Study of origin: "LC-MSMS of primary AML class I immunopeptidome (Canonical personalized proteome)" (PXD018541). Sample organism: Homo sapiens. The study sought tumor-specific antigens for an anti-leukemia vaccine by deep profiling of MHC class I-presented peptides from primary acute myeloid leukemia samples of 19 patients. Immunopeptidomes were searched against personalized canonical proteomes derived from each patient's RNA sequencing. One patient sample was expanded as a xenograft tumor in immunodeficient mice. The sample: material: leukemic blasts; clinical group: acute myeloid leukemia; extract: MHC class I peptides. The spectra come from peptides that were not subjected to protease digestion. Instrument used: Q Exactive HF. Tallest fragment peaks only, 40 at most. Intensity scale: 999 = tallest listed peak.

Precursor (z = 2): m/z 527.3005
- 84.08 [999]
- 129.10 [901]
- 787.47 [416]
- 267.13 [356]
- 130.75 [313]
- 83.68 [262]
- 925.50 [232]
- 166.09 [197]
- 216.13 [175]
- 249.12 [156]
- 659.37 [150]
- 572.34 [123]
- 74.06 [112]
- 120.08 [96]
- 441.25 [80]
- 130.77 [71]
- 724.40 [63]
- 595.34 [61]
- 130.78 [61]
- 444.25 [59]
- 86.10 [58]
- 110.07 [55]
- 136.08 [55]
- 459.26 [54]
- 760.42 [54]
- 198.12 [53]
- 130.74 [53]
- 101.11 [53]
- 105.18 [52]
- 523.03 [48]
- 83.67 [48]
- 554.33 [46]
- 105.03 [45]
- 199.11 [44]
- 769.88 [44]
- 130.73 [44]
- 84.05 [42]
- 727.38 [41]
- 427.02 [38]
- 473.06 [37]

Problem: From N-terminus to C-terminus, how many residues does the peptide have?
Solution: Residue count: 9.

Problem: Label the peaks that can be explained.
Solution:
166.09  y1
267.13  y2
595.34  y5
925.50  y8
216.13  b2
459.26  b4
572.34  b5
659.37  b6
787.47  b7
249.12  y2-H2O
198.12  b2-H2O
199.11  b2-NH3
441.25  b4-H2O
554.33  b5-H2O
101.11  a1
444.25  internal-SKDI
74.06  T immonium
84.08  K-NH3 immonium
86.10  L/I immonium
120.08  F immonium

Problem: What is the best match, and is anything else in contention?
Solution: KSKDISKTF
Match probability: 99%
Not ruled out: nothing close

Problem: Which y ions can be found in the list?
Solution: y1, y2, y5 and y8.